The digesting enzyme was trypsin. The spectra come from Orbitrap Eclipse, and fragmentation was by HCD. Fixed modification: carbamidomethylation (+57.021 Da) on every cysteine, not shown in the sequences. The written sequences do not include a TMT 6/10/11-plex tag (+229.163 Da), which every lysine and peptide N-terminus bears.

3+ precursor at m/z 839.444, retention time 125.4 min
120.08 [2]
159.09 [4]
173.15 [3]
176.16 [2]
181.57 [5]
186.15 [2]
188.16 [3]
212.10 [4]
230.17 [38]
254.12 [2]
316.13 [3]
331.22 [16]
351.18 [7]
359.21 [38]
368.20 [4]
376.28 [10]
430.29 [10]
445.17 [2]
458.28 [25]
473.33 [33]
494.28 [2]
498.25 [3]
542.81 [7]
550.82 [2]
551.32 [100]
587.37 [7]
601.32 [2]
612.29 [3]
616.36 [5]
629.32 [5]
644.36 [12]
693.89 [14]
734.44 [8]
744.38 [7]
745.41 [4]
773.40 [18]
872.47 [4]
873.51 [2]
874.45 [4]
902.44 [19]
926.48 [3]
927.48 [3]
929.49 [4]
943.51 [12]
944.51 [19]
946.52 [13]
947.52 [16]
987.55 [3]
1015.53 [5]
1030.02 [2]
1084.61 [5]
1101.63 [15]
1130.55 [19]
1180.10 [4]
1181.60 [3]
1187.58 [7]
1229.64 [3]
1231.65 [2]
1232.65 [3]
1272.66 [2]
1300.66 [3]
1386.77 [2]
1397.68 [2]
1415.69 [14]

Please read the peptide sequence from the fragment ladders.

For precursor m/z 839.444 and charge 3+: neutral mass 2515.310 Da.

y series, C-terminal residue first, counted from water plus a proton (19.018):
y1 376.28: +357.26 = K(+229.16)
y2 473.33: +97.05 = P
y3 587.37: +114.04 = N
y4 734.44: +147.07 = F
y(n) 1101.63: +367.19 = unidentified residues
y(n) 1386.77: +285.14 = a mass that would fit E + R, or V + W
From: last y ion; to: whole peptide (MH+); difference: 1129.55 = unidentified residues

b series, read from the N-terminus, beginning at a proton (1.007):
b1 359.21: +358.20 = E with the terminal +229.16
b2 458.28: +99.07 = V
b3 644.36: +186.08 = W
b4 773.40: +129.04 = E
b5 902.44: +129.04 = E
b6 1015.53: +113.09 = L/I
b7 1130.55: +115.02 = D
b8 1187.58: +57.03 = G
b9 1300.66: +113.08 = L/I
b10 1415.69: +115.03 = D

These steps get as far as EVWEELDGLD[367.19 Da]FNPK, leaving the gaps open. Leu and Ile weigh the same, so both are written L.

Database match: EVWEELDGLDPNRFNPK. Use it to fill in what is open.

367.19 Da is PNR, whose residues add up to 367.197.
Whole peptide: calculated 2515.311 Da, measured 2515.310.

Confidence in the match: confident
Peak labels: imm. F (120.08); imm. W (159.09); int. PN (212.10); whole tag (230.17); int. WE (316.13); a1+ (331.22); b1+ (359.21); int. PNR (368.20); y1+ (376.28); a2+ (430.29); int. WEE (445.17); b2+ (458.28); y2+ (473.33); y6-NH3++ (494.28); y7-NH3++ (542.81); y7++ (551.32); y3+ (587.37); a3+ (616.36); int. PNRFN (629.32); b3+ (644.36); y10++ (693.89); y4+ (734.44); a4+ (745.41); b4+ (773.40); y13++ (872.47); y5-NH3+ (873.51); a5+ (874.45); b5+ (902.44); b6+ (1015.53); y15++ (1030.02); y7-NH3+ (1084.61); y7+ (1101.63); b7+ (1130.55); b8+ (1187.58); a9+ (1272.66); b9+ (1300.66); y10+ (1386.77); b10-H2O+ (1397.68); b10+ (1415.69)